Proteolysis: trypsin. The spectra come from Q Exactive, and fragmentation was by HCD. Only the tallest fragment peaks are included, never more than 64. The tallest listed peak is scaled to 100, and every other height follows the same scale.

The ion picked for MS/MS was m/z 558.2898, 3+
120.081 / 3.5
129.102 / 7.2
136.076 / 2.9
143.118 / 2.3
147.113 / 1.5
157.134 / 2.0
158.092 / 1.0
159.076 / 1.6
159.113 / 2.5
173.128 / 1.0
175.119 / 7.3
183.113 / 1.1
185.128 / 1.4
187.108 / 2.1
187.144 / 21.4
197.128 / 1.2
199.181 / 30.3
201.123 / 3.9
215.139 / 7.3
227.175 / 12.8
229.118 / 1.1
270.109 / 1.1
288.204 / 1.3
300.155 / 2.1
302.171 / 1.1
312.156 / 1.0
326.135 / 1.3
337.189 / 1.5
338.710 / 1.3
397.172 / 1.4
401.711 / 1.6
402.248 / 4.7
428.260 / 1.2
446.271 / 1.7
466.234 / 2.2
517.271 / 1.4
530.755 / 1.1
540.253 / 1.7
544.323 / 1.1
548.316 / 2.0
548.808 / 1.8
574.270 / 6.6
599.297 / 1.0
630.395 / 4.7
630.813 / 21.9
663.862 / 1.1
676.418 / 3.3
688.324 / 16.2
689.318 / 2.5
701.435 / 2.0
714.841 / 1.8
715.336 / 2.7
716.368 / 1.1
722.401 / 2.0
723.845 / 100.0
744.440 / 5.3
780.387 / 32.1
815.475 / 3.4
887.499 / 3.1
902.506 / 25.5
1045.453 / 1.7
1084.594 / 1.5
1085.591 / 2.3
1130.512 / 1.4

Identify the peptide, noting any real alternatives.
#1 ILADLSEEERDQVR | 0.99

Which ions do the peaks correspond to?
157.134 (internal LA-CO), 158.092 (y1-NH3), 173.128 (internal LS-CO), 175.119 (y1), 183.113 (internal LS-H2O), 185.128 (internal LA), 199.181 (a2), 201.123 (internal LS), 227.175 (b2), 229.118 (internal DL), 300.155 (internal LAD), 337.189 (y5^2+), 401.711 (y6^2+), 402.248 (y3), 466.234 (y7^2+), 517.271 (y4), 530.755 (y8^2+), 574.270 (y9^2+), 630.813 (y10^2+), 688.324 (y11^2+), 714.841 (y12-H2O^2+), 715.336 (y12-NH3^2+), 723.845 (y12^2+), 780.387 (y13^2+), 1130.512 (y9-NH3)

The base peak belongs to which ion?
The ion at m/z 723.845 is y12^2+, corresponding to the last 12 residues (ADLSEEERDQVR), charge 2+.

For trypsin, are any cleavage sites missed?
Yes, 1; the enzyme did not cut after R10.